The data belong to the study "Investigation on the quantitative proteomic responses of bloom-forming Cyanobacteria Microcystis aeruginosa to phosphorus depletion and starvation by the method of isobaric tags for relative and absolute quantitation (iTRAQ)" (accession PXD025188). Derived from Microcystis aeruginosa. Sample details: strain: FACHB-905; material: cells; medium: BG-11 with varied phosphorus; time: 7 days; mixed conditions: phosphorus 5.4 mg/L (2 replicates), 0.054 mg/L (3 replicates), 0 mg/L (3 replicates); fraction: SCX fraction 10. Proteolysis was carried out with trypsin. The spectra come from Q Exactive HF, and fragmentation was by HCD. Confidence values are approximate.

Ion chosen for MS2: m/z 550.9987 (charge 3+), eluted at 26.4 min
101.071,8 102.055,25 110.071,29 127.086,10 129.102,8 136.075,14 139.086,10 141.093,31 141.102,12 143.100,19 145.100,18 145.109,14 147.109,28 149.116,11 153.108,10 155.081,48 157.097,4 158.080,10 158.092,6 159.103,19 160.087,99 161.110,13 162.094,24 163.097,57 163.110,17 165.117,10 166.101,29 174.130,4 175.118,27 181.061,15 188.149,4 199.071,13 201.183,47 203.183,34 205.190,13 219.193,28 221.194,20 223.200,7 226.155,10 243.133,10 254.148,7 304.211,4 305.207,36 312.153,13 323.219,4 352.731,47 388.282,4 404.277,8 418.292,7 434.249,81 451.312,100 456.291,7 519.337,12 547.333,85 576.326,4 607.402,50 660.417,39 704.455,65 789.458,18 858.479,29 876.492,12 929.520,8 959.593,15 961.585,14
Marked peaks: 102.055 [imm E], 254.148 [PGV internal], 305.207 [intact tag], 352.731 [y4^2], 434.249 [b1], 451.312 [y1], 519.337 [a2], 547.333 [b2], 607.402 [y3], 660.417 [b3], 704.455 [y4], 789.458 [b4], 858.479 [b5-H2O], 876.492 [b5], 929.520 [b6-H2O]
Peptide candidates:
1. (+304.21)-EILQ(+0.98)SAPGVK(+304.21) (0.99)
Modifications: an iTRAQ 8-plex tag on the N-terminus, deamidation on Q4 and an iTRAQ 8-plex tag on K10; Chemical formula: C60[13C]14H127N17[15N]2O22; Backbone bonds with an ion: 8 of 9; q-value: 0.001; Observed mass: 1649.974 Da; Residues whose order the peaks leave open: G8-V9